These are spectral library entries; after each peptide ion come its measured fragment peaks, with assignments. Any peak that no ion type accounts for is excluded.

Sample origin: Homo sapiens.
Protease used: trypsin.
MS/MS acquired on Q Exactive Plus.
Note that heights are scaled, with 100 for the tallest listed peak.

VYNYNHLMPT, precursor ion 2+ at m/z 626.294
    136.08 [66.4] [imm Y]
    199.11 [6.7] [y2-H2O]
    217.12 [100.0] [y2]
    235.14 [44.0] [a2]
    252.11 [5.8] [internal NH]
    263.14 [10.4] [b2]
    348.16 [3.4] [y3]
    365.19 [10.4] [internal NHL]
    377.18 [5.8] [b3]
    415.17 [4.9] [internal YNH]
    529.21 [13.0] [internal NYNH]
    654.28 [3.3] [b5]
    763.35 [10.7] [a6]
    773.33 [19.5] [b6-H2O]
    791.34 [22.6] [b6]
    876.43 [11.7] [a7]
    904.43 [23.7] [b7]
    1035.46 [7.0] [b8]
ID confidence: 0.99

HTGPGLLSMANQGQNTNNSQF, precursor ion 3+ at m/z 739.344
    120.08 [94.8] [imm F]
    155.08 [14.2] [internal GP]
    166.09 [63.4] [y1]
    173.13 [16.8] [internal LS-CO]
    186.09 [23.5] [internal AN]
    201.12 [13.5] [internal LS]
    202.08 [8.0] [internal NS]
    212.10 [6.2] [internal GPG]
    216.10 [54.8] [internal NT]
    219.08 [13.1] [internal SM]
    239.11 [35.2] [b2]
    243.11 [24.2] [internal NQ]
    276.13 [59.4] [y2-H2O]
    277.11 [27.1] [y2-NH3]
    294.14 [21.8] [y2]
    330.14 [8.4] [internal NTN]
    338.69 [16.5] [b7^2]
    364.15 [7.5] [y3-NH3]
    373.20 [53.1] [b8-H2O^2]
    382.21 [21.4] [b8^2]
    438.72 [20.2] [b9-H2O^2]
    450.21 [20.0] [b5]
    545.29 [39.5] [b6-H2O]
    563.29 [73.3] [b6]
    604.30 [8.7] [b12^2]
    648.38 [16.9] [a7]
    658.37 [32.3] [b7-H2O]
    676.38 [68.4] [b7]
    745.40 [100.0] [b8-H2O]
    763.41 [74.6] [b8]
    876.44 [37.2] [b9-H2O]
    894.44 [53.6] [b9]
    947.47 [18.6] [b10-H2O]
    965.48 [62.5] [b10]
    1079.53 [34.0] [b11]
ID confidence: 0.99